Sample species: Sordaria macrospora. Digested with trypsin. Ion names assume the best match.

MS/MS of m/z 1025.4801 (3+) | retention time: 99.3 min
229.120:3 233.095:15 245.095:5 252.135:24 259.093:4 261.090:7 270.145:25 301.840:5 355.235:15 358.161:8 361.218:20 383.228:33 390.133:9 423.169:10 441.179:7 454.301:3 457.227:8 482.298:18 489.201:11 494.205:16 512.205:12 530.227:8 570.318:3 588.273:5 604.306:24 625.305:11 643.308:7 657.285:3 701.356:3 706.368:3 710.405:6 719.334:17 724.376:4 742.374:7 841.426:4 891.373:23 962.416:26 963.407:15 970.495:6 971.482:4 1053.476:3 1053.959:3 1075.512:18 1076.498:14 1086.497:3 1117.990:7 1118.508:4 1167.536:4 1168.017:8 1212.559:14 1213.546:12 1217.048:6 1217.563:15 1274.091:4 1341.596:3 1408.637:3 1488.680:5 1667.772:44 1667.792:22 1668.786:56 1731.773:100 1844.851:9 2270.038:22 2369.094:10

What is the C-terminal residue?
Arginine (R).

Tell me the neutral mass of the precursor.
3073.418 Da, the result of (m/z minus 1.00728) times 3.

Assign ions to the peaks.
mz,ion
233.095,a2
252.135,PTA-H2O internal
261.090,b2
270.145,PTA internal
358.161,VEE internal
361.218,y3
383.228,PTAI internal
390.133,EEM internal
423.169,M(ox)FQ internal
441.179,b4-H2O
457.227,VVEE internal
482.298,PTAIV internal
489.201,VEEM internal
530.227,b5
604.306,y5
625.305,b6-H2O
643.308,b6
657.285,PM(ox)FQH internal
719.334,y6
724.376,b7-H2O
742.374,b7
891.373,y8
962.416,y9
970.495,b9
1075.512,y10
1212.559,y11
1667.772,y15-CH4SO
1668.786,y15-CH4SO M+1
1731.773,y15
1844.851,y16

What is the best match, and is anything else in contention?
1. EMPTAIVVEEMIPM(ox)FQHLAGDDQDSVR [99%]